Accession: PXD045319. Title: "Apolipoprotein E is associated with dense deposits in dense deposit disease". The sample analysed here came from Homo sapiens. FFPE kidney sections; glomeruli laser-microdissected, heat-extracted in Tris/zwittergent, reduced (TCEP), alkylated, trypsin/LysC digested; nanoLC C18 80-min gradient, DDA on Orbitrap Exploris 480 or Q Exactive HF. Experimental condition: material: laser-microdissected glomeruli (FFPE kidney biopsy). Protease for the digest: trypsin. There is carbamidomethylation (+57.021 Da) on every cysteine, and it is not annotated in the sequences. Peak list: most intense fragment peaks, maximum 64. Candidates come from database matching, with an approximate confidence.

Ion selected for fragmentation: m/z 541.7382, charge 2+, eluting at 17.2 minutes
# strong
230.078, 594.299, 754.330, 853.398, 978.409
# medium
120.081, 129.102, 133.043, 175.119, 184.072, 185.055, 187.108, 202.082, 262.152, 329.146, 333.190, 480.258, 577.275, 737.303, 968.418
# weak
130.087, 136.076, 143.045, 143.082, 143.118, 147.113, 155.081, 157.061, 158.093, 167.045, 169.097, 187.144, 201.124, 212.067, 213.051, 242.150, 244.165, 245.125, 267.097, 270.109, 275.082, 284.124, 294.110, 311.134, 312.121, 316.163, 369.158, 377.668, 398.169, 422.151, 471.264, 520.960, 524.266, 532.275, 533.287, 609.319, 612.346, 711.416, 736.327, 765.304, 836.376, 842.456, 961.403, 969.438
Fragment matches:
- 175.119: y1
- 262.152: y2
- 333.190: y3
- 480.258: y4
- 594.299: y5
- 754.330: y6
- 377.668: y6^2
- 853.398: y7
- 968.418: y8
- 230.078: b2
- 329.146: b3
- 158.093: y1-17
- 245.125: y2-17
- 316.163: y3-17
- 577.275: y5-17
- 736.327: y6-18
- 737.303: y6-17
- 369.158: y6-17^2
- 836.376: y7-17
- 212.067: b2-18
- 213.051: b2-17
- 311.134: b3-18
- 312.121: b3-17
- 202.082: a2
- 275.082: CN internal
- 422.151: CNF internal
- 120.081: imm F
- 133.043: imm C(cam)
Sequence: NDVCNFASR (prob. 99%)
Molecular formula: C43H67N15O16S
Calculated monoisotopic mass: 1081.4611 Da
Mass error: +0.7 ppm
Intensity explained: 74%
From protein: Collagen alpha-3(IV) chain (COL4A3, Q01955)
Residues: 1508-1516
Peptide ends: one end was not made by the enzyme
Order not fixed by the main ion series: none